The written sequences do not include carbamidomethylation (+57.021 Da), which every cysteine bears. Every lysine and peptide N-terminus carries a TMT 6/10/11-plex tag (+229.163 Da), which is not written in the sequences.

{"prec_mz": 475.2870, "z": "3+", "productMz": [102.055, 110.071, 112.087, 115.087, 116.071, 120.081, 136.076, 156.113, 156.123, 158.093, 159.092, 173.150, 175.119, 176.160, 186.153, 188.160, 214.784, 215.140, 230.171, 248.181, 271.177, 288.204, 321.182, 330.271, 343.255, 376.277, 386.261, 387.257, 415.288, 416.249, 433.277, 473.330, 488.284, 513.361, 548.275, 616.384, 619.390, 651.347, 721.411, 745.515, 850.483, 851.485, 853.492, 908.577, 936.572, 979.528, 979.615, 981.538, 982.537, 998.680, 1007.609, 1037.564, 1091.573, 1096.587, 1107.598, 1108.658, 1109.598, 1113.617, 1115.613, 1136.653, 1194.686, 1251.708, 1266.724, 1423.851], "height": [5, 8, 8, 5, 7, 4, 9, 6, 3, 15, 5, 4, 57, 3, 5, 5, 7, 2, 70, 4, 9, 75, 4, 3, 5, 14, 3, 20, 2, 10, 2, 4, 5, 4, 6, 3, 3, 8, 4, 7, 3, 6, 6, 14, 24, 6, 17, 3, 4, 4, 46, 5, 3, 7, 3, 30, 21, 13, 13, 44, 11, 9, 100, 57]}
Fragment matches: 175.119 is y1 +R, 288.204 is y2 +L, 488.284 is y4 +AE, 651.347 is y5 +Y, 416.249 is b1 +W, 387.257 is b2(2+) +K, 936.572 is b3 +Y, 1007.609 is b4 +A, 1136.653 is b5 +E, 158.093 is y1-NH3, 271.177 is y2-NH3, 745.515 is a2, 908.577 is a3, 979.615 is a4, 1108.658 is a5, 1423.851 is precursor, 721.411 is KYAE internal, 102.055 is imm(E), 112.087 is imm(R-NH3), 136.076 is imm(Y), 159.092 is imm(W), 230.171 is whole tag
Ranked matches:
* WKYAELR: secure
Modified residues: only the fixed ones
Monoisotopic mass: 1422.8389 Da
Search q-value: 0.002
From protein: Unconventional myosin-VI (MYO6, Q9UM54)
Residues: 1089-1095
Neutral mass: 1422.839 Da
Order not fixed by the main ion series: none

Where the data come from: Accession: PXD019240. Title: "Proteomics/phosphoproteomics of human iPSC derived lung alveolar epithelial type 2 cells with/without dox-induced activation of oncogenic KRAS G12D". The analysed material came from Homo sapiens. Conditions of this sample: strain: iPSC line with NKX2-1 GFP and SFTPC tdTomato reporters; material: iPSC-derived alveolar epithelial type 2 cells; genotype: doxycycline-inducible KRAS G12D in AAVS1; extract: whole proteome; tmt mix: doxycycline vs vehicle. The peptides come from proteins digested with trypsin. Data were collected on Q Exactive HF-X. Processing: isotope clusters collapsed and converted to charge 1; other peaks left as measured.